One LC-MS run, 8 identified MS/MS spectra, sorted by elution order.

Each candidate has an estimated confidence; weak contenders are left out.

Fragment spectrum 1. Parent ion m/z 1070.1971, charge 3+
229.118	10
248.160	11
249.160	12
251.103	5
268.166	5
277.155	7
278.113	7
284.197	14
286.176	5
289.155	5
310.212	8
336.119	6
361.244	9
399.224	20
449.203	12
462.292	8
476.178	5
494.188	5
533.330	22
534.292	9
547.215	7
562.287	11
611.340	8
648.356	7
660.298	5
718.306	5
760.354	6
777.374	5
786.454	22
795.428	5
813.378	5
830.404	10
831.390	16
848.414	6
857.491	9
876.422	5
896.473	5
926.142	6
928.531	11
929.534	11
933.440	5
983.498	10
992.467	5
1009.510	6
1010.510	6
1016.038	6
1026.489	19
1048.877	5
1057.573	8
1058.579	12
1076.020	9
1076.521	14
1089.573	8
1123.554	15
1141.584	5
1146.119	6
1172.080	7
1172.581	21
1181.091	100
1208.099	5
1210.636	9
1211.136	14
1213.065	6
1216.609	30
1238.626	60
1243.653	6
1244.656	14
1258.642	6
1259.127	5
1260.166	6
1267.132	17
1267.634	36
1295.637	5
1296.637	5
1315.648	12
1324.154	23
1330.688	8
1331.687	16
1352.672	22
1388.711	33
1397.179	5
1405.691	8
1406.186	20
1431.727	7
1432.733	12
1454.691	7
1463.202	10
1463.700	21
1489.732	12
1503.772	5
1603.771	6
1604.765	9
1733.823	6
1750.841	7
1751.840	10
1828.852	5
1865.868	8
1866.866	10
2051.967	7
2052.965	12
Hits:
- GILDYNTAPLVSVDFNHNPASSTFDATLTK	confident
Annotated peaks:
248.160	y2
361.244	y3
462.292	y4
533.330	y5
648.356	y6
795.428	y7
896.473	y8
983.498	y9
1141.584	y11
1238.626	y12
1352.672	y13
1489.732	y14
1603.771	y15
1750.841	y16
1865.868	y17
933.440	y17²⁺
2051.967	y19
1026.489	y19²⁺
1076.020	y20²⁺
1181.091	y22²⁺
1216.609	y23²⁺
1267.132	y24²⁺
1324.154	y25²⁺
1405.691	y26²⁺
1463.202	y27²⁺
284.197	b3
399.224	b4
562.287	b5
777.374	b7
848.414	b8
1244.656	b12
1123.554	y11-H2O
1733.823	y16-NH3
1172.080	y22-H2O²⁺
1172.581	y22-NH3²⁺
1208.099	y23-NH3²⁺
1315.648	y25-NH3²⁺
1397.179	y26-NH3²⁺
1454.691	y27-NH3²⁺
760.354	b7-NH3
830.404	b8-H2O
831.390	b8-NH3
534.292	a5
229.118	internal LD
268.166	internal VSV-H2O
278.113	internal YN
286.176	internal VSV
310.212	internal PLV
449.203	internal SVDF
494.188	internal DYNT
611.340	internal PLVSVD
1076.521	y20²⁺ 13C
1267.634	y24²⁺ 13C
1406.186	y26²⁺ 13C
1463.700	y27²⁺ 13C
1604.765	y15 13C
1751.840	y16 13C
1866.866	y17 13C
2052.965	y19 13C

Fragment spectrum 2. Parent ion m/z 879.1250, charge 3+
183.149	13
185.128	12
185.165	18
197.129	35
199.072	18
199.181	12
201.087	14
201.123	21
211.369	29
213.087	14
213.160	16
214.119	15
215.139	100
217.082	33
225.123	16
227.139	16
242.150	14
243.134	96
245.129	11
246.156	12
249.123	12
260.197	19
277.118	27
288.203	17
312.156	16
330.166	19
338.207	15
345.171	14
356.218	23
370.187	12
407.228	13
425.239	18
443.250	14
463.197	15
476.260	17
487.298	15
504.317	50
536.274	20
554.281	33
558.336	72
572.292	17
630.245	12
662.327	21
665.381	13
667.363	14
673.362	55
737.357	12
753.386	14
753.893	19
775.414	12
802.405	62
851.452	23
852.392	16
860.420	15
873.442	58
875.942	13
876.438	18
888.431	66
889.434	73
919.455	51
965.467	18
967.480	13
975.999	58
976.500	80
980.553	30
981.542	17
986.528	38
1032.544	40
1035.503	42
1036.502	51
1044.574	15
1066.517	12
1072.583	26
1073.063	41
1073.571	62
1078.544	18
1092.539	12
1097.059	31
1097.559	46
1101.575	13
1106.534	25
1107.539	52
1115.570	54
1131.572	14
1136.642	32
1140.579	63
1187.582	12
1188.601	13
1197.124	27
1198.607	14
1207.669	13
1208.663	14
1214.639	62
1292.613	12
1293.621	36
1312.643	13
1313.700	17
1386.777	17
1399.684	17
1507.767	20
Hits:
- ELLSEILSDEGHVVELAENALQAR	confident
Annotated peaks:
246.156	y2
487.298	y4
558.336	y5
875.942	y16²⁺
919.455	y17²⁺
975.999	y18²⁺
1032.544	y19²⁺
1097.059	y20²⁺
1140.579	y21²⁺
1197.124	y22²⁺
243.134	b2
356.218	b3
443.250	b4
572.292	b5
662.327	b12²⁺
1131.572	b21²⁺
1097.559	y10-NH3
967.480	y18-NH3²⁺
1188.601	y22-NH3²⁺
225.123	b2-H2O
338.207	b3-H2O
425.239	b4-H2O
554.281	b5-H2O
667.363	b6-H2O
1066.517	b20-NH3²⁺
215.139	a2
873.442	precursor-NH3³⁺
312.156	internal LSE-H2O
330.166	internal LSE
876.438	y16²⁺ 13C
976.500	y18²⁺ 13C

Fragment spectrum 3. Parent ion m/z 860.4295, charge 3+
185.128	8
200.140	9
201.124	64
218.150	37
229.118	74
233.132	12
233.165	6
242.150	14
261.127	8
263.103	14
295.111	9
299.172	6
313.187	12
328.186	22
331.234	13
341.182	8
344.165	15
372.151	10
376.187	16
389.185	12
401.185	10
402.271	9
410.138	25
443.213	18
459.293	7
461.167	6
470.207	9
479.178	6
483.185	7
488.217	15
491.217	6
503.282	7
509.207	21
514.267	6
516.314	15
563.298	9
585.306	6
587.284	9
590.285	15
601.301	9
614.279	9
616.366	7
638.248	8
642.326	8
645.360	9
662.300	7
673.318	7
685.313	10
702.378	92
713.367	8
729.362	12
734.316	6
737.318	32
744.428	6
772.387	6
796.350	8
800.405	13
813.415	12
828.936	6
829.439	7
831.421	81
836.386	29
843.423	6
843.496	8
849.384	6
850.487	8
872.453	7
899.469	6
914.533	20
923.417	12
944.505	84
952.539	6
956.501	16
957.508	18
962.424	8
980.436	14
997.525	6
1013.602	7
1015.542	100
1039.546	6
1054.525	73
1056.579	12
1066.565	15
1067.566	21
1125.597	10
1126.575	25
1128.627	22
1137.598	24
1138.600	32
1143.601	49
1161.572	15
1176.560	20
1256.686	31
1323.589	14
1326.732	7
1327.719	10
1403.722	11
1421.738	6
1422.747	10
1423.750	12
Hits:
- DLVDFM[Oxidation]VSGPVM[Oxidation]IQALEGENAIAK	confident
Annotated peaks:
218.150	y2
331.234	y3
402.271	y4
516.314	y5
645.360	y6
702.378	y7
831.421	y8
944.505	y9
1015.542	y10
1143.601	y11
1256.686	y12
1403.722	y13
828.936	y16²⁺
872.453	y17²⁺
229.118	b2
328.186	b3
443.213	b4
590.285	b5
737.318	b6
836.386	b7
923.417	b8
980.436	b9
1176.560	b11
1323.589	b12
200.140	y2-H2O
813.415	y8-H2O
997.525	y10-H2O
1125.597	y11-H2O
1126.575	y11-NH3
563.298	y11-H2O²⁺
673.318	b6-CH4SO
772.387	b7-CH4SO
962.424	b9-H2O
201.124	a2
185.128	internal AL
233.132	internal M[Oxidation]I-CO
242.150	internal IQ
261.127	internal M[Oxidation]I
263.103	internal DF
295.111	internal FM[Oxidation]
299.172	internal NAI
313.187	internal IQA
341.182	internal VSGP
344.165	internal PVM[Oxidation]
372.151	internal GENA
389.185	internal M[Oxidation]IQ
401.185	internal GPVM[Oxidation]
410.138	internal DFM[Oxidation]
509.207	internal VDFM[Oxidation]
585.306	internal PVM[Oxidation]IQ
829.439	y16²⁺ 13C

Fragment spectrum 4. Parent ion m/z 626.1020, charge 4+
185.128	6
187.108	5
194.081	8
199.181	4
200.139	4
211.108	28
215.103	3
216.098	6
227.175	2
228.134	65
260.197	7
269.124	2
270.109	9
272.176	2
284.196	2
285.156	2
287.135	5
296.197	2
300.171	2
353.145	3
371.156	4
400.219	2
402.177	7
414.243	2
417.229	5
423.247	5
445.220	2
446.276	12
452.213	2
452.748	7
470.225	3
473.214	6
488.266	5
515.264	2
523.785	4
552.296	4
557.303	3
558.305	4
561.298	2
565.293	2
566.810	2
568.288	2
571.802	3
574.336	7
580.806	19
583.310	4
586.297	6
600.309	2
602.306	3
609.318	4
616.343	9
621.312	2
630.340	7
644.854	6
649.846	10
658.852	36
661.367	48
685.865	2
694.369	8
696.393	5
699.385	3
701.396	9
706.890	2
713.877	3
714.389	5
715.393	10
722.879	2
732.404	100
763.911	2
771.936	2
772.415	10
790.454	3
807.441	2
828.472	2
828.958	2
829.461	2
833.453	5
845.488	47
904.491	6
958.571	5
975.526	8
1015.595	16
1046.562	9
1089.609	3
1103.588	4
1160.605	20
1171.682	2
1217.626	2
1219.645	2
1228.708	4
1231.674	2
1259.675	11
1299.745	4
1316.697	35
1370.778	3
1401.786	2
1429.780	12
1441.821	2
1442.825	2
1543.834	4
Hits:
- VQPGDTVLLHAAAGGVGLIASQWLK	confident
Annotated peaks:
260.197	y2
446.276	y3
574.336	y4
661.367	y5
732.404	y6
845.488	y7
423.247	y7²⁺
958.571	y8
1015.595	y9
1171.682	y11
1228.708	y12
1299.745	y13
1370.778	y14
1441.821	y15
228.134	b2
694.369	b15²⁺
1543.834	b17
772.415	b17²⁺
828.958	b18²⁺
557.303	y4-NH3
714.389	y6-H2O
414.243	y7-H2O²⁺
211.108	b2-NH3
200.139	a2
185.128	internal IA
199.181	internal LL-CO
216.098	internal SQ
227.175	internal LL
269.124	internal ASQ-H2O
270.109	internal PGD
272.176	internal WL-CO
284.196	internal GLI
285.156	internal AGGV
287.135	internal ASQ
300.171	internal WL
371.156	internal PGDT
400.219	internal IASQ
402.177	internal SQW
470.225	internal PGDTV
473.214	internal ASQW
515.264	internal SQWL
583.310	internal PGDTVL
829.461	b18²⁺ 13C
1442.825	y15 13C

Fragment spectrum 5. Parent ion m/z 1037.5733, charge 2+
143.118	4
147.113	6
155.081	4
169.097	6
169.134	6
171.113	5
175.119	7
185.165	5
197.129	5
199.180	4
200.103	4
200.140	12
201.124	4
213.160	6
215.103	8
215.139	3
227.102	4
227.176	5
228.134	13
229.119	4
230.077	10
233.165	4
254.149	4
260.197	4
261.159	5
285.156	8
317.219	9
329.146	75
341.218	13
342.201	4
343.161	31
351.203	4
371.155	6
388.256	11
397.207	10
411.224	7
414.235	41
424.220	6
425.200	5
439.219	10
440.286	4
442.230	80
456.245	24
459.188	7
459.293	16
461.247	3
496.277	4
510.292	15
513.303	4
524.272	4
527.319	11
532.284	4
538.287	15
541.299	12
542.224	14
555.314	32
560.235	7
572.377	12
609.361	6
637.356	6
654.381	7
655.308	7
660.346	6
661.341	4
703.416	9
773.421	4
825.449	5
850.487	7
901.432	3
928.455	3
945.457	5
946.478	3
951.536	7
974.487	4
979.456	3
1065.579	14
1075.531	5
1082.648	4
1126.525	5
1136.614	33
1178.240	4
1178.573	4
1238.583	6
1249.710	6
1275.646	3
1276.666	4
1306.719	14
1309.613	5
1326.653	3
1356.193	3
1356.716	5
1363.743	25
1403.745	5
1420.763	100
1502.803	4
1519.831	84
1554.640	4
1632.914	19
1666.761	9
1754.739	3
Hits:
- VDNLIVGGGIANTFMLAAGLK	confident
Annotated peaks:
147.113	y1
260.197	y2
317.219	y3
388.256	y4
459.293	y5
572.377	y6
703.416	y7
850.487	y8
951.536	y9
1065.579	y10
1136.614	y11
1306.719	y13
1363.743	y14
1420.763	y15
1519.831	y16
1632.914	y17
215.103	b2
329.146	b3
442.230	b4
555.314	b5
654.381	b6
825.449	b9
1403.745	y15-NH3
1502.803	y16-NH3
424.220	b4-H2O
425.200	b4-NH3
538.287	b5-NH3
637.356	b6-NH3
414.235	a4
527.319	a5
143.118	internal GI-CO
171.113	internal GI
185.165	internal IV-CO
199.180	internal LI-CO
200.103	internal AAG
200.140	internal NL-CO
213.160	internal IV
227.176	internal LI
228.134	internal NL
230.077	internal DN
285.156	internal GGGI
341.218	internal NLI
343.161	internal DNL
440.286	internal NLIV
456.245	internal DNLI

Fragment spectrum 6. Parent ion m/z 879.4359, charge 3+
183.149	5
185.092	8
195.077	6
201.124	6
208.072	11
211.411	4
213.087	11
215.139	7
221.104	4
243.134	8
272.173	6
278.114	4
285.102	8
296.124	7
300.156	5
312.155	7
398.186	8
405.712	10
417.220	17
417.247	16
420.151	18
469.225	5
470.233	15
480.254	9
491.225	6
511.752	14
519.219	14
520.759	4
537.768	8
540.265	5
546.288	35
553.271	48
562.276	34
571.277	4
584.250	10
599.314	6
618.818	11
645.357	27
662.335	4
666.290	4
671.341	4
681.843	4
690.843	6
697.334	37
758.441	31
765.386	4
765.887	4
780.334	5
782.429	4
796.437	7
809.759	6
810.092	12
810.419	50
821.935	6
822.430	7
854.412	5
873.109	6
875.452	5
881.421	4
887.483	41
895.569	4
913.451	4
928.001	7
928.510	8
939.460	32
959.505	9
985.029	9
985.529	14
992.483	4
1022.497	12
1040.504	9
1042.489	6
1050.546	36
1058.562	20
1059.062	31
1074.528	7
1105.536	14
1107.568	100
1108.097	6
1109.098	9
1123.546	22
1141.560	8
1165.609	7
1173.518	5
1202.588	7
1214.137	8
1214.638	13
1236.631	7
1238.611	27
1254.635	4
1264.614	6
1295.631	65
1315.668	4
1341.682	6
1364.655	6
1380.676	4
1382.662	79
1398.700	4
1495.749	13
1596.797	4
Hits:
- M[Oxidation]HLADLIETTLSGMGYELVELER	confident
Annotated peaks:
417.247	y3
546.288	y4
645.357	y5
758.441	y6
887.483	y7
1050.546	y8
1107.568	y9
1238.611	y10
1295.631	y11
1382.662	y12
1495.749	y13
1596.797	y14
285.102	b2
398.186	b3
469.225	b4
584.250	b5
697.334	b6
810.419	b7
405.712	b7²⁺
939.460	b8
470.233	b8²⁺
1040.504	b9
520.759	b9²⁺
1141.560	b10
571.277	b10²⁺
1254.635	b11
1341.682	b12
671.341	b12²⁺
1398.700	b13
1364.655	y12-H2O
221.104	b2-CH4SO
1022.497	b9-H2O
511.752	b9-H2O²⁺
1123.546	b10-H2O
562.276	b10-H2O²⁺
1236.631	b11-H2O
618.818	b11-H2O²⁺
662.335	b12-H2O²⁺
1380.676	b13-H2O
690.843	b13-H2O²⁺
201.124	internal LS
215.139	internal TL
243.134	internal IE
300.156	internal LAD

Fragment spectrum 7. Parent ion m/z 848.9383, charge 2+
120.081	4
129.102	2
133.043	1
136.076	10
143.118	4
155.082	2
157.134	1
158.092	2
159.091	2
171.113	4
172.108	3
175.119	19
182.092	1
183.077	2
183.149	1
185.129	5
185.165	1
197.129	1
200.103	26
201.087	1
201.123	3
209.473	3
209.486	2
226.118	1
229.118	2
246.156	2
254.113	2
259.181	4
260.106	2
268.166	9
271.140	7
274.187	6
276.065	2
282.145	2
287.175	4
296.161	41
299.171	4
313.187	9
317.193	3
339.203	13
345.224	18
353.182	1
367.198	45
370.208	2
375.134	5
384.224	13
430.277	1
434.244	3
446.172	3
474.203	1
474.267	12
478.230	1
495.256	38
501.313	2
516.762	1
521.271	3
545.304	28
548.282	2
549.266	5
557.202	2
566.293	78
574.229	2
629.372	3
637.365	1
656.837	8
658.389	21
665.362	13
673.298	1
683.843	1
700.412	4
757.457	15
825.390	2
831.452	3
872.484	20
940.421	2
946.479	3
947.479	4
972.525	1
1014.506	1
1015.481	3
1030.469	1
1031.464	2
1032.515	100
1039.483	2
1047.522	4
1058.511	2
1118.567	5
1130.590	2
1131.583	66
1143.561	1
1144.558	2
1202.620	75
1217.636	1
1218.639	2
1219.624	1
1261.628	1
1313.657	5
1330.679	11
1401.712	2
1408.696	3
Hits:
- [Gln->pyro-Glu]-QALAQAVC[Carbamidomethyl]DVIAEAVR	confident
Annotated peaks:
175.119	y1
274.187	y2
345.224	y3
474.267	y4
545.304	y5
658.389	y6
757.457	y7
872.484	y8
1032.515	y9
516.762	y9²⁺
1131.583	y10
1202.620	y11
1330.679	y12
1401.712	y13
183.077	b2
296.161	b3
367.198	b4
495.256	b5
566.293	b6
665.362	b7
825.390	b8
940.421	b9
1039.483	b10
158.092	y1-NH3
1014.506	y9-H2O
1015.481	y9-NH3
1313.657	y12-NH3
656.837	y12-H2O²⁺
478.230	b5-NH3
548.282	b6-H2O
549.266	b6-NH3
155.082	a2
268.166	a3
339.203	a4
637.365	a7
143.118	internal AV-CO
157.134	internal AL-CO
171.113	internal AV
172.108	internal AQ-CO
185.129	internal AL
200.103	internal AQ
201.087	internal AE
260.106	internal VC[Carbamidomethyl]
271.140	internal AQA
276.065	internal C[Carbamidomethyl]D
299.171	internal QAV
313.187	internal LAQ
370.208	internal AQAV
375.134	internal VC[Carbamidomethyl]D
384.224	internal ALAQ
446.172	internal AVC[Carbamidomethyl]D
474.203	internal VC[Carbamidomethyl]DV
133.043	immonium C(cam)

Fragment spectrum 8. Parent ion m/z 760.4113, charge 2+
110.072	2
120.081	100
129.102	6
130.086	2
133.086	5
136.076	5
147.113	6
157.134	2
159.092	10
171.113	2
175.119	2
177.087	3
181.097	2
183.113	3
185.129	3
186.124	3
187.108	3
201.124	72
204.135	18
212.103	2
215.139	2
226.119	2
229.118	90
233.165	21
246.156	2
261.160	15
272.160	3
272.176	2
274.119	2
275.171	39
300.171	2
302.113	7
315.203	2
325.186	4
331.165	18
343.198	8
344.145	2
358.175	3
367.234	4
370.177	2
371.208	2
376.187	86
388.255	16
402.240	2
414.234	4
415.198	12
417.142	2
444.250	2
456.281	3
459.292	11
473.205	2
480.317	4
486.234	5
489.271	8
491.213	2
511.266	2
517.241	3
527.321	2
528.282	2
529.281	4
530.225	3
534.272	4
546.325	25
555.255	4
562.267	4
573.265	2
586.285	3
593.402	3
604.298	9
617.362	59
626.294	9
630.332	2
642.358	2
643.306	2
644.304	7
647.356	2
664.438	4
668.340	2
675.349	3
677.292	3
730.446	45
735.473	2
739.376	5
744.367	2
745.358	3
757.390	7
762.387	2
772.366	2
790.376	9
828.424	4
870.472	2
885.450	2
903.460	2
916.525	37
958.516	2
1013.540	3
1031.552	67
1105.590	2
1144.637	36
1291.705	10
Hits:
- DLFLDWIASAIAGK	confident
Annotated peaks:
147.113	y1
204.135	y2
275.171	y3
388.255	y4
459.292	y5
546.325	y6
617.362	y7
730.446	y8
916.525	y9
1031.552	y10
1144.637	y11
1291.705	y12
229.118	b2
376.187	b3
489.271	b4
604.298	b5
790.376	b6
903.460	b7
129.102	y1-H2O
130.086	y1-NH3
186.124	y2-H2O
187.108	y2-NH3
1013.540	y10-H2O
358.175	b3-H2O
586.285	b5-H2O
772.366	b6-H2O
885.450	b7-H2O
201.124	a2
762.387	a6
157.134	internal IA-CO
185.129	internal IA
233.165	internal LF-CO
261.160	internal LF
272.160	internal IAS
272.176	internal WI-CO
274.119	internal DW-CO
300.171	internal WI
302.113	internal DW
343.198	internal IASA
371.208	internal WIA
415.198	internal LDW
486.234	internal DWIA
528.282	internal LDWI
562.267	internal FLDW
120.081	immonium F
159.092	immonium W

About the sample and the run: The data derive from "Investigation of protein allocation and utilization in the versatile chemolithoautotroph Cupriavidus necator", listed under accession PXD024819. Organism: Cupriavidus necator H16. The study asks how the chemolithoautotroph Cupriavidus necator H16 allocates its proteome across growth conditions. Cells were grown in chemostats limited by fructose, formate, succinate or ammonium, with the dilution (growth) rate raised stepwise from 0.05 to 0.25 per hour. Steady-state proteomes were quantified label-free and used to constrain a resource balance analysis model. Sample details: strain: H16 (DSM 428); genome: GCA_000009285.2; material: whole cells; setting: chemostat steady state; medium: minimal medium, ammonium limitation (fructose carbon source); dilution rate: 0.20 per hour. The sample was digested using trypsin. Spectra were acquired by HCD fragmentation; the instrument was Q Exactive HF.